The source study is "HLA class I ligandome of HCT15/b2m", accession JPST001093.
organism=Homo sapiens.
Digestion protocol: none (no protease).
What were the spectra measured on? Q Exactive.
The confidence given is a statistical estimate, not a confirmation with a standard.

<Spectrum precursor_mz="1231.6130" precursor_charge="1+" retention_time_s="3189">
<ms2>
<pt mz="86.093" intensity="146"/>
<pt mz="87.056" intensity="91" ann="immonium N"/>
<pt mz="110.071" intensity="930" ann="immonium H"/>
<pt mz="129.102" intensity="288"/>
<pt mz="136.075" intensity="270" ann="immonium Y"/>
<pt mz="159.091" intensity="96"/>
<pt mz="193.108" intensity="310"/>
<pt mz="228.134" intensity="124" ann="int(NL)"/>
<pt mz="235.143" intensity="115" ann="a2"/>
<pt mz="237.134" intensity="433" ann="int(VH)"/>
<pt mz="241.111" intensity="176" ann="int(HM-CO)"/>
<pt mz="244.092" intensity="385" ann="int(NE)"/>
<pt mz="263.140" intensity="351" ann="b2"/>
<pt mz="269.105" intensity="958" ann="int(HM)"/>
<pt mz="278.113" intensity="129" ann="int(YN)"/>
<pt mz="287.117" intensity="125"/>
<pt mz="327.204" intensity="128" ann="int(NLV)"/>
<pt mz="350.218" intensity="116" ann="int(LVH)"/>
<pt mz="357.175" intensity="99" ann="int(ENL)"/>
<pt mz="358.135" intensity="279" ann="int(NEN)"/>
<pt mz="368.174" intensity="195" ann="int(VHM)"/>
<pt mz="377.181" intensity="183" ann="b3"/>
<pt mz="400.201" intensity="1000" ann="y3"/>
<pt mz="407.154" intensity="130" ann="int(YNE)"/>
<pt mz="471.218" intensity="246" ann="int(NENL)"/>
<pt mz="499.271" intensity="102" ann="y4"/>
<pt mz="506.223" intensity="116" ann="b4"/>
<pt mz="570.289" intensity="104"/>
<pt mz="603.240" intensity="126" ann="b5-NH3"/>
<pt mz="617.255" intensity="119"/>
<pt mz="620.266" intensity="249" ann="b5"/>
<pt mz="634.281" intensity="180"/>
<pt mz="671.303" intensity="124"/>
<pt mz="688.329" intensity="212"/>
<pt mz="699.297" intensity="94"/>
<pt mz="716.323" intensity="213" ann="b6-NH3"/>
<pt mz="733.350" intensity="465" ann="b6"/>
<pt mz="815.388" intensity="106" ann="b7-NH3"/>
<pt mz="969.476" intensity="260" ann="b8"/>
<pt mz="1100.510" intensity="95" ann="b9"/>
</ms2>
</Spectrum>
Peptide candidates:
#1 VYNENLVHMI [secure]
Mods: none | Share of listed intensity explained: 82% | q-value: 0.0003 | From protein: Pre-mRNA-splicing factor SPF27 (BCAS2, O75934) | Protein positions: 137-146 | Organism: Homo sapiens | Neutral mass: 1230.606 Da | Residues the ladder does not order: V1-Y2